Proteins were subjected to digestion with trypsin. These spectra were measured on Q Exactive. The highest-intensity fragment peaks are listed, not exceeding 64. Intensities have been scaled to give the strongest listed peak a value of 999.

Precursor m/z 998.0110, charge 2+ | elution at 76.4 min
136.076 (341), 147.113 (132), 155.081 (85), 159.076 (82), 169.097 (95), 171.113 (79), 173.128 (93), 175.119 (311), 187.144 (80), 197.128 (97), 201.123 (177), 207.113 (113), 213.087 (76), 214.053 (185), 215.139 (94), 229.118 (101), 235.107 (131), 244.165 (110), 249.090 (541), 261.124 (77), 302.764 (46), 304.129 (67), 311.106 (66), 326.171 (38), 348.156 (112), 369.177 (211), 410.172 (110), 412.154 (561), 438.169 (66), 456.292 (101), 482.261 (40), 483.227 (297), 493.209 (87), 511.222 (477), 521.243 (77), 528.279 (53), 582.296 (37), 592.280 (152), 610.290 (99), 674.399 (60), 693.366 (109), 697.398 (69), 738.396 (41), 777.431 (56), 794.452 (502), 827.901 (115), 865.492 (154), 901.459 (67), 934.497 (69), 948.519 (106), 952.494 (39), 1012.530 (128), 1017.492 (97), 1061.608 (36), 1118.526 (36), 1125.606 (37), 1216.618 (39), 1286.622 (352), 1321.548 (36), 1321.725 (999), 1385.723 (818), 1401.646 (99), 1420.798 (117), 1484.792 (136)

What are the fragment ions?
Y immonium 136.076, internal PG 155.081, internal AP 169.097, y1 175.119, internal VP 197.128, b2 249.090, internal PY 261.124, internal M(+15.99)Y 311.106, b3-CH4SO 348.156, internal M(+15.99)YV 410.172, b3 412.154, y4 456.292, a4 483.227, b4-H2O 493.209, b4 511.222, internal PYLM(+15.99) 521.243, a5 582.296, b5-H2O 592.280, b5 610.290, y13^2 693.366, y7 697.398, y8-NH3 777.431, y8 794.452, y9 865.492, y10-CH4SO 948.519, y10 1012.530, y11-CH4SO 1061.608, y11 1125.606, y13-CH4SO 1321.725, y13 1385.723, y14-CH4SO 1420.798, y14 1484.792

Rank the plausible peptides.
TM(+15.99)YVVPYLM(+15.99)APPGSPLAR
Assignment confidence: high, 99%
Other candidates: none

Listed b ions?
b2, b3, b4 and b5.